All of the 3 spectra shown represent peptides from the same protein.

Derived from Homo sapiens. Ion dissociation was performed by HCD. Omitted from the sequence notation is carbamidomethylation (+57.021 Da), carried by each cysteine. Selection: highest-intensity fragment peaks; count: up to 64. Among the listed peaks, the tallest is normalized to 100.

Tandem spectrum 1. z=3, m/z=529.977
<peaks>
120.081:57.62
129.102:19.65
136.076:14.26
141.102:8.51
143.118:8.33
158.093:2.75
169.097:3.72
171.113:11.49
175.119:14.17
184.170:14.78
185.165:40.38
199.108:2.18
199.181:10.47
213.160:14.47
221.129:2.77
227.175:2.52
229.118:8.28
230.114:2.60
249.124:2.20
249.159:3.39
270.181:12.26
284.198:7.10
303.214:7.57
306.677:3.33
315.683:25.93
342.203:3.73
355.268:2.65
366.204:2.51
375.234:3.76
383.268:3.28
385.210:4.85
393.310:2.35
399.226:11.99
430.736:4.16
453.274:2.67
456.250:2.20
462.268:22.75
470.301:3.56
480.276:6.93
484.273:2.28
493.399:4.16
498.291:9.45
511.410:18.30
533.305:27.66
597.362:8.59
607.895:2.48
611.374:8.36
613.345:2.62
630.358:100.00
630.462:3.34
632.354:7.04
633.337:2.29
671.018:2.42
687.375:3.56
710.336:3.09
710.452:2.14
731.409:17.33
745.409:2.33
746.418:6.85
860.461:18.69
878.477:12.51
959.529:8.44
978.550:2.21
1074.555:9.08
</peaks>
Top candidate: VIGLLDVFTPASSLR
P(correct): 99%
Marked peaks:
<peaks>
120.081:57.62 <imm. F>
129.102:19.65 <unassigned>
136.076:14.26 <unassigned>
141.102:8.51 <internal PA-CO>
143.118:8.33 <internal IG-CO>
158.093:2.75 <y1-NH3>
169.097:3.72 <internal PA>
171.113:11.49 <internal IG>
175.119:14.17 <y1>
184.170:14.78 <unassigned>
185.165:40.38 <a2>
199.108:2.18 <internal TP>
199.181:10.47 <internal LL-CO>
213.160:14.47 <b2>
221.129:2.77 <internal FT-CO>
227.175:2.52 <internal LL>
229.118:8.28 <internal LD>
230.114:2.60 <unassigned>
249.124:2.20 <internal FT>
249.159:3.39 <unassigned>
270.181:12.26 <b3>
284.198:7.10 <internal IGL>
303.214:7.57 <unassigned>
306.677:3.33 <y6-H2O²⁺>
315.683:25.93 <y6²⁺>
342.203:3.73 <internal LLD>
355.268:2.65 <a4>
366.204:2.51 <y7²⁺>
375.234:3.76 <y3>
383.268:3.28 <b4>
385.210:4.85 <unassigned>
393.310:2.35 <unassigned>
399.226:11.99 <internal GLLD>
430.736:4.16 <y8-H2O²⁺>
453.274:2.67 <unassigned>
456.250:2.20 <unassigned>
462.268:22.75 <y4>
470.301:3.56 <unassigned>
480.276:6.93 <y9-H2O²⁺>
484.273:2.28 <unassigned>
493.399:4.16 <unassigned>
498.291:9.45 <unassigned>
511.410:18.30 <unassigned>
533.305:27.66 <y5>
597.362:8.59 <unassigned>
607.895:2.48 <unassigned>
611.374:8.36 <b6>
613.345:2.62 <unassigned>
630.358:100.00 <y6>
630.462:3.34 <unassigned>
632.354:7.04 <unassigned>
633.337:2.29 <unassigned>
671.018:2.42 <unassigned>
687.375:3.56 <unassigned>
710.336:3.09 <unassigned>
710.452:2.14 <b7>
731.409:17.33 <y7>
745.409:2.33 <unassigned>
746.418:6.85 <unassigned>
860.461:18.69 <y8-H2O>
878.477:12.51 <y8>
959.529:8.44 <y9-H2O>
978.550:2.21 <unassigned>
1074.555:9.08 <y10-H2O>
</peaks>

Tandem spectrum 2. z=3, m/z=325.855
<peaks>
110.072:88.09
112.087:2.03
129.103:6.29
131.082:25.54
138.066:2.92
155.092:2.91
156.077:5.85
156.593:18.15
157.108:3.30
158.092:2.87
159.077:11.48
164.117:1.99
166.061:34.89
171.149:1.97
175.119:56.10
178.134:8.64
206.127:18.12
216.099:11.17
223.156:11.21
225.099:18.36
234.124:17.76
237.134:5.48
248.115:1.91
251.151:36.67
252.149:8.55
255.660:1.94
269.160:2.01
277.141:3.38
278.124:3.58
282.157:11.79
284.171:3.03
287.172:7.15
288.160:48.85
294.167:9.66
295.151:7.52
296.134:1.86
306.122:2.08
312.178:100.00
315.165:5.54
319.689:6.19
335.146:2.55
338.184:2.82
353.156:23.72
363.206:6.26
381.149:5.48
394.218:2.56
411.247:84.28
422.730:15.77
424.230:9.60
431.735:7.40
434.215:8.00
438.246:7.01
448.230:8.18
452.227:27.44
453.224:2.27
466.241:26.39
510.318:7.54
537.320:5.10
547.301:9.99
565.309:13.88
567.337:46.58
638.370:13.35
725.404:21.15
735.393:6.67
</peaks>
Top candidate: IHSAGVVHR
P(correct): 99%
Marked peaks:
<peaks>
110.072:88.09 <imm. H>
112.087:2.03 <imm. R-NH3>
129.103:6.29 <unassigned>
131.082:25.54 <internal SA-CO>
138.066:2.92 <unassigned>
155.092:2.91 <unassigned>
156.077:5.85 <unassigned>
156.593:18.15 <y2²⁺>
157.108:3.30 <y1-H2O>
158.092:2.87 <y1-NH3>
159.077:11.48 <internal SA>
164.117:1.99 <unassigned>
166.061:34.89 <unassigned>
171.149:1.97 <unassigned>
175.119:56.10 <y1>
178.134:8.64 <unassigned>
206.127:18.12 <y3²⁺>
216.099:11.17 <internal SAG>
223.156:11.21 <a2>
225.099:18.36 <internal HS>
234.124:17.76 <unassigned>
237.134:5.48 <internal VH>
248.115:1.91 <unassigned>
251.151:36.67 <b2>
252.149:8.55 <unassigned>
255.660:1.94 <y4²⁺>
269.160:2.01 <unassigned>
277.141:3.38 <unassigned>
278.124:3.58 <internal HSA-H2O>
282.157:11.79 <unassigned>
284.171:3.03 <y5²⁺>
287.172:7.15 <unassigned>
288.160:48.85 <y8³⁺>
294.167:9.66 <y2-H2O>
295.151:7.52 <y2-NH3>
296.134:1.86 <internal HSA>
306.122:2.08 <unassigned>
312.178:100.00 <y2>
315.165:5.54 <internal SAGV>
319.689:6.19 <y6²⁺>
335.146:2.55 <unassigned>
338.184:2.82 <b3>
353.156:23.72 <internal HSAG>
363.206:6.26 <y7²⁺>
381.149:5.48 <unassigned>
394.218:2.56 <y3-NH3>
411.247:84.28 <y3>
422.730:15.77 <y8-H2O²⁺>
424.230:9.60 <unassigned>
431.735:7.40 <y8²⁺>
434.215:8.00 <unassigned>
438.246:7.01 <a5>
448.230:8.18 <b5-H2O>
452.227:27.44 <unassigned>
453.224:2.27 <unassigned>
466.241:26.39 <b5>
510.318:7.54 <y4>
537.320:5.10 <unassigned>
547.301:9.99 <b6-H2O>
565.309:13.88 <b6>
567.337:46.58 <y5>
638.370:13.35 <y6>
725.404:21.15 <y7>
735.393:6.67 <unassigned>
</peaks>

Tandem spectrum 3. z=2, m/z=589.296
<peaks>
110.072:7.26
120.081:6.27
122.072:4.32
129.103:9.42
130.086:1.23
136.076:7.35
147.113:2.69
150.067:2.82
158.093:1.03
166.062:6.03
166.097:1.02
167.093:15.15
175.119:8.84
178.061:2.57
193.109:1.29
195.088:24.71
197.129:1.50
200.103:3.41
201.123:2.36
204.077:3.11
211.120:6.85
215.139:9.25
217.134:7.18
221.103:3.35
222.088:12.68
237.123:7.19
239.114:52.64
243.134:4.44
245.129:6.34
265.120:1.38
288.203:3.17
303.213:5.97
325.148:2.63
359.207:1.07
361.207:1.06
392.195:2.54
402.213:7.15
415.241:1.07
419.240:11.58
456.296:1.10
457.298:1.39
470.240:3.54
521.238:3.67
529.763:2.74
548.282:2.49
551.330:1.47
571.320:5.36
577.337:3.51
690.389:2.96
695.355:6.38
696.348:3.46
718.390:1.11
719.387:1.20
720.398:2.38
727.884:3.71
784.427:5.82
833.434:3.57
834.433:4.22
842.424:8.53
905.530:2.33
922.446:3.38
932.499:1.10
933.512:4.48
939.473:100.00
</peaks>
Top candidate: THPFFEPFR
P(correct): 99%
Marked peaks:
<peaks>
110.072:7.26 <imm. H>
120.081:6.27 <imm. F>
122.072:4.32 <unassigned>
129.103:9.42 <unassigned>
130.086:1.23 <unassigned>
136.076:7.35 <unassigned>
147.113:2.69 <unassigned>
150.067:2.82 <unassigned>
158.093:1.03 <y1-NH3>
166.062:6.03 <unassigned>
166.097:1.02 <unassigned>
167.093:15.15 <unassigned>
175.119:8.84 <y1>
178.061:2.57 <unassigned>
193.109:1.29 <unassigned>
195.088:24.71 <unassigned>
197.129:1.50 <unassigned>
200.103:3.41 <unassigned>
201.123:2.36 <unassigned>
204.077:3.11 <unassigned>
211.120:6.85 <a2>
215.139:9.25 <unassigned>
217.134:7.18 <internal PF-CO>
221.103:3.35 <b2-H2O>
222.088:12.68 <unassigned>
237.123:7.19 <unassigned>
239.114:52.64 <b2>
243.134:4.44 <unassigned>
245.129:6.34 <internal PF>
265.120:1.38 <unassigned>
288.203:3.17 <unassigned>
303.213:5.97 <unassigned>
325.148:2.63 <unassigned>
359.207:1.07 <unassigned>
361.207:1.06 <unassigned>
392.195:2.54 <internal PFF>
402.213:7.15 <y3-NH3>
415.241:1.07 <unassigned>
419.240:11.58 <y3>
456.296:1.10 <unassigned>
457.298:1.39 <unassigned>
470.240:3.54 <y7²⁺>
521.238:3.67 <internal PFFE>
529.763:2.74 <y8-H2O²⁺>
548.282:2.49 <y4>
551.330:1.47 <unassigned>
571.320:5.36 <unassigned>
577.337:3.51 <unassigned>
690.389:2.96 <unassigned>
695.355:6.38 <y5>
696.348:3.46 <unassigned>
718.390:1.11 <unassigned>
719.387:1.20 <unassigned>
720.398:2.38 <unassigned>
727.884:3.71 <unassigned>
784.427:5.82 <unassigned>
833.434:3.57 <unassigned>
834.433:4.22 <unassigned>
842.424:8.53 <y6>
905.530:2.33 <unassigned>
922.446:3.38 <y7-NH3>
932.499:1.10 <unassigned>
933.512:4.48 <unassigned>
939.473:100.00 <y7>
</peaks>

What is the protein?
Mitogen-activated protein kinase 13 (MAPK13, O15264).

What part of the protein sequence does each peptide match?
VIGLLDVFTPASSLR (84-98), IHSAGVVHR (141-149), THPFFEPFR (304-312).

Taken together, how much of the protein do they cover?
Covered: 33 of 365 residues = 9%.